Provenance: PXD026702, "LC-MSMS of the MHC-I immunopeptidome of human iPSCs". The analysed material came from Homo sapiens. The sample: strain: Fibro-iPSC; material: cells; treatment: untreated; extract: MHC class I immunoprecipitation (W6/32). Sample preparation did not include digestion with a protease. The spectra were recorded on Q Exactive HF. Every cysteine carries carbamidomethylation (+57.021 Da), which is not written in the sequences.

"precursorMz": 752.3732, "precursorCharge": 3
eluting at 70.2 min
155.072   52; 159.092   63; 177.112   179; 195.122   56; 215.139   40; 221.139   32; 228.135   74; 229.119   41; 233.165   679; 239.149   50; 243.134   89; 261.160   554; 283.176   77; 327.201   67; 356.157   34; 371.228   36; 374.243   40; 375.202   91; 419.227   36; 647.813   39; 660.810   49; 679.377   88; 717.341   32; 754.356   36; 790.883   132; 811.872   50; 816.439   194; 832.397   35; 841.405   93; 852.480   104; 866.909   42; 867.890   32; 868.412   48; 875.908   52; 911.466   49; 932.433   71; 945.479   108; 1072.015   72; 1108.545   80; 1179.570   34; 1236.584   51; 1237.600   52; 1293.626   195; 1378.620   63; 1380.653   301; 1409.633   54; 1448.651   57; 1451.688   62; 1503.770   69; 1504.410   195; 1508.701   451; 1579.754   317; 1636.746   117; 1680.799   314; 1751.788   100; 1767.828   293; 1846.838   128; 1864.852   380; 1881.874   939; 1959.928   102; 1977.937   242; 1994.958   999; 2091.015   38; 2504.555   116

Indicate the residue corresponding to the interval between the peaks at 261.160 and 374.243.
That is a gap of 113.083, so it matches leucine or isoleucine (L/I) (residue mass 113.084).

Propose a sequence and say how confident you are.
1. LFLNSTAGASGGAYEHRYVEL (prob. 99%)

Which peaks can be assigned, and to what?
- internal-LN, 228.135
- internal-VE, 229.119
- a2, 233.165
- y2-H2O, 243.134
- b2, 261.160
- b3, 374.243
- internal-FLN, 375.202
- y5, 679.377
- y13-H2O++, 717.341
- y6, 816.439
- y16-NH3++, 832.397
- b17++, 866.909
- y17-NH3++, 875.908
- y18-H2O++, 932.433
- y7, 945.479
- y8, 1108.545
- y9, 1179.570
- y10, 1236.584
- y11, 1293.626
- y12, 1380.653
- y13, 1451.688
- y14, 1508.701
- y15, 1579.754
- y16, 1680.799
- y17, 1767.828
- y18-NH3, 1864.852
- y18, 1881.874
- b19-NH3, 1977.937
- b19, 1994.958

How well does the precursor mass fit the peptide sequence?
Theoretical m/z 752.3746; mass error -1.8 ppm.

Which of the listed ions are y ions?
y5, y6, y7, y8, y9, y10, y11, y12, y13, y14, y15, y16, y17 and y18.

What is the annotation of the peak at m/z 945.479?
At m/z 945.479: y7, corresponding to the last 7 residues (EHRYVEL), charge 1+.